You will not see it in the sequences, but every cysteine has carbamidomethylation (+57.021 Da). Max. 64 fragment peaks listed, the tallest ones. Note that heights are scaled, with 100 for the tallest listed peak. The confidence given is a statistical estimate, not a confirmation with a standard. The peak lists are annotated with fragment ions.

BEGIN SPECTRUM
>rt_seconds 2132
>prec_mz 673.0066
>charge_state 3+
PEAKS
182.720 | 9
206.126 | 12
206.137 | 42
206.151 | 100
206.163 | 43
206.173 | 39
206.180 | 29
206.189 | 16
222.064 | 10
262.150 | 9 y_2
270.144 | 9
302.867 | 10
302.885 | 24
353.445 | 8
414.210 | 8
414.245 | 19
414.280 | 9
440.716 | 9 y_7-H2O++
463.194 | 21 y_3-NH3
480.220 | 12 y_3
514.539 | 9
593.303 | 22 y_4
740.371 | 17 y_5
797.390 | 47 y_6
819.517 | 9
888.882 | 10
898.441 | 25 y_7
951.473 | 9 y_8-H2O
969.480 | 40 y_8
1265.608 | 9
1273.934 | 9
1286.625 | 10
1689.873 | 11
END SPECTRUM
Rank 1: LSTAQSTVLM[Oxidation]ATGFIW[Dioxidation]SR
P(correct): 0.40
Not ruled out: none found

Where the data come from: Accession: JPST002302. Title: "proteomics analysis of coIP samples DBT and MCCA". The sample was obtained from Mus musculus. Conditions of this sample: treatment: anti-MCCA antibody pull-down. Peptides were produced with trypsin as the protease. For these measurements the instrument was Q Exactive and fragmentation was done by HCD.